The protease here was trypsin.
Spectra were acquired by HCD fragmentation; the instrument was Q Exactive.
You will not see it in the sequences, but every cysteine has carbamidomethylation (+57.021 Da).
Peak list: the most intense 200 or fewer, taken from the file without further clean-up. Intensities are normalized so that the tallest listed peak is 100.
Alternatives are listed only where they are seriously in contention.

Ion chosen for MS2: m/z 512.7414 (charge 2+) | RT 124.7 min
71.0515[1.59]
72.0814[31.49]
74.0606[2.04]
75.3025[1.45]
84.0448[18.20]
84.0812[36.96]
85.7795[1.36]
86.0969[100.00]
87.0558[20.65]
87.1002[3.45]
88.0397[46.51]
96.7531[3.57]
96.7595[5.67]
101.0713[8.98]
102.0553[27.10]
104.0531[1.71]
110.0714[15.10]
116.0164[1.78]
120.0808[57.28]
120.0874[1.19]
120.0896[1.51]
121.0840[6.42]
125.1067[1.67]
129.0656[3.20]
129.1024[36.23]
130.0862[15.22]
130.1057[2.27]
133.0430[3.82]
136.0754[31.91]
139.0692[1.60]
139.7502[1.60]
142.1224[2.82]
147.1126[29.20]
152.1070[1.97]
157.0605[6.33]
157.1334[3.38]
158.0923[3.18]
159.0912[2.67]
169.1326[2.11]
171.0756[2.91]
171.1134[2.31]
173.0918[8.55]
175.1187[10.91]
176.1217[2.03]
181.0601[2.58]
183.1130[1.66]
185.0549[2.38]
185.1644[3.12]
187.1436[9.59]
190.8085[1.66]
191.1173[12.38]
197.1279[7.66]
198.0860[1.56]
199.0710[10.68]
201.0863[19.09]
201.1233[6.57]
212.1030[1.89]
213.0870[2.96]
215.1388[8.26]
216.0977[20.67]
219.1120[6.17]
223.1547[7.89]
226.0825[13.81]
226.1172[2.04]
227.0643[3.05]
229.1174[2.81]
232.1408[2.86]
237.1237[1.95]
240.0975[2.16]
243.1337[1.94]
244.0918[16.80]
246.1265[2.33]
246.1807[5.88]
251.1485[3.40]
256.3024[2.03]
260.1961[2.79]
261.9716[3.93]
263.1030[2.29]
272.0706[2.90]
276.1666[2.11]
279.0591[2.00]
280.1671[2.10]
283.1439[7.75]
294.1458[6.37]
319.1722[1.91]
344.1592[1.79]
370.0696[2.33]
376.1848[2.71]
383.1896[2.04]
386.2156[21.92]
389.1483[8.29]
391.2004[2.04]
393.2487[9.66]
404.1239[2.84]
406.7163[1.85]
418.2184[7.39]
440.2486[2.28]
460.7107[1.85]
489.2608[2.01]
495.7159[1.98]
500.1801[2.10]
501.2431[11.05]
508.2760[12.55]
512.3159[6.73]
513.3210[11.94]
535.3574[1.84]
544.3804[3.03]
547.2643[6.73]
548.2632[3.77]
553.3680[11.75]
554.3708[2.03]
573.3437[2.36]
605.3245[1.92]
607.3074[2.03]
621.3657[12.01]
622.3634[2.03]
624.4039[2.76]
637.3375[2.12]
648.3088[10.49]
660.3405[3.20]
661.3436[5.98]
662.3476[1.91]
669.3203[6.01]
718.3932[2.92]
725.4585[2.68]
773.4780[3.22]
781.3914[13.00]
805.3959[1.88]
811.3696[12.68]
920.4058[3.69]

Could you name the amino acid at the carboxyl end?
It is lysine (K).

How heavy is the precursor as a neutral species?
1023.468 Da = 2 × (m/z − 1.00728).

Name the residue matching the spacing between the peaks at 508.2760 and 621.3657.
With a residue mass of 113.0841, leucine or isoleucine (L/I) matches the gap of 113.0897.

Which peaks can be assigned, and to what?
| m/z | ion |
|---|---|
| 72.0814 | V immonium |
| 84.0448 | E-H2O immonium |
| 84.0812 | K-NH3 immonium |
| 86.0969 | L/I immonium |
| 87.0558 | a_1 |
| 87.1002 | L/I immonium isotope |
| 88.0397 | D immonium |
| 102.0553 | E immonium |
| 120.0808 | F immonium |
| 121.0840 | F immonium isotope |
| 129.1024 | y_1-H2O |
| 130.0862 | y_1-NH3 |
| 130.1057 | y_1-H2O isotope |
| 133.0430 | C(cam) immonium |
| 147.1126 | y_1 |
| 216.0977 | a_2 |
| 226.0825 | b_2-H2O |
| 227.0643 | b_2-NH3 |
| 244.0918 | b_2 |
| 246.1265 | y_4-NH3++ |
| 246.1807 | y_2 |
| 376.1848 | LDF internal |
| 389.1483 | CLD internal |
| 391.2004 | y_6++ |
| 393.2487 | y_3 |
| 404.1239 | b_3 |
| 500.1801 | b_4-NH3 |
| 508.2760 | y_4 |
| 621.3657 | y_5 |
| 622.3634 | y_5 isotope |
| 781.3914 | y_6 |

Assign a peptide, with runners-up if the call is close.
NECLDFVK [0.99]